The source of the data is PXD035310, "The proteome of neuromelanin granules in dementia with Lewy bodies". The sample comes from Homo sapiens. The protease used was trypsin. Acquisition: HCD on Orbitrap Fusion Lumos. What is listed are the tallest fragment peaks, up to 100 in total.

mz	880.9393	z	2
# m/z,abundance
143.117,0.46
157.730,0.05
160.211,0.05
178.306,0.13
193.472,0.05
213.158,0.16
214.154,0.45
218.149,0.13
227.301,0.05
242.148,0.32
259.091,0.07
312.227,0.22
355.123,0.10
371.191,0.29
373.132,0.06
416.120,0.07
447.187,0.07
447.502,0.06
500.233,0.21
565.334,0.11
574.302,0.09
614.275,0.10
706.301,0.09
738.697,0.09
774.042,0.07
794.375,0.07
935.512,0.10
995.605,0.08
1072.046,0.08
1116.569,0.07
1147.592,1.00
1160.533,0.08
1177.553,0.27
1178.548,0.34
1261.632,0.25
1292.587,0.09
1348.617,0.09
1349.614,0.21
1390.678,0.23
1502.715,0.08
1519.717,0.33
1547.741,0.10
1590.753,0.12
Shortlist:
- [+57.0215]-LAEENPDLQEAYIAK, 80%
Peak labels: 143.12 = a1 | 214.15 = a2 | 218.15 = y2 | 242.15 = b2 | 259.09 = EE internal | 355.12 = EEN-H2O internal | 371.19 = b3 | 373.13 = EEN internal | 500.23 = b4 | 565.33 = y5 | 574.30 = y10(2+) | 614.28 = b5 | 935.51 = y8 | 1147.59 = y10 | 1261.63 = y11 | 1390.68 = y12 | 1519.72 = y13 | 1590.75 = y14